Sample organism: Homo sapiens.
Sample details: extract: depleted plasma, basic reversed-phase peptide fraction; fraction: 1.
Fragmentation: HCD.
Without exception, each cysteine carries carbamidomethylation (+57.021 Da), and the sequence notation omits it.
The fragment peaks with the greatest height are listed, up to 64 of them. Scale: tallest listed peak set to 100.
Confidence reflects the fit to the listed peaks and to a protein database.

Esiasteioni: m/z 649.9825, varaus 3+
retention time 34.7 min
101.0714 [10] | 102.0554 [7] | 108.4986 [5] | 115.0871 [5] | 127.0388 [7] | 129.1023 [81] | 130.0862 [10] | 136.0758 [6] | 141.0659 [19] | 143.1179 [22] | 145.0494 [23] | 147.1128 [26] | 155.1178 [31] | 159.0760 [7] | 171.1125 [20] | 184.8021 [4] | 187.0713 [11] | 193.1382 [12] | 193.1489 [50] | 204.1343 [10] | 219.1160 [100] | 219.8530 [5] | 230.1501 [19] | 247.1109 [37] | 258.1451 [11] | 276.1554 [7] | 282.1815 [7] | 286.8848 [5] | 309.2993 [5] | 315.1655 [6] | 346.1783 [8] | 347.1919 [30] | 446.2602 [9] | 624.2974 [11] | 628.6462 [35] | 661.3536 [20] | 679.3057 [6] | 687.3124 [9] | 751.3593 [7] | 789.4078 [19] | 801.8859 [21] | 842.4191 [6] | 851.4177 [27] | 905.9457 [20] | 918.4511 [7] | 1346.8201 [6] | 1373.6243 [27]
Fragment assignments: y1 +K at 147.1128 | y2 +E at 276.1554 | y3 +A at 347.1919 | y4 +V at 446.2602 | y6 +SQ at 661.3536 | y7 +Q at 789.4078 | y8 +E at 918.4511 | y12 at 1373.6243 | y12++ at 687.3124 | y13++ +K at 751.3593 | y14++ +T at 801.8859 | y15++ +V at 851.4177 | b2 +M[Oxidation]V at 247.1109 | b3 +V at 346.1783 | y1-H2O at 129.1023 | y1-NH3 at 130.0862 | y2-H2O at 258.1451 | y15-H2O++ at 842.4191 | b3-CH4SO at 282.1815 | b12-NH3++ at 679.3057 | a2 at 219.1160 | p-CH4SO+++ at 628.6462 | int. VA-CO at 143.1179 | int. VA at 171.1125 | int. TK at 230.1501 | int. SQV at 315.1655 | immonium Q at 101.0714 | immonium E at 102.0554
Candidate: M[Oxidation]VVTKPDDQEQSQVAEK
Certainty: 0.99
Alternatives: none
PTMs: oxidation on M1; Elemental formula: C80H134N22O32S; Monoisotopic mass: 1946.9255 Da; Error: +0.1 ppm; Explained intensity: 71%; Protein: Inter-alpha-trypsin inhibitor heavy chain H4 (ITIH4, Q14624); Organism: Homo sapiens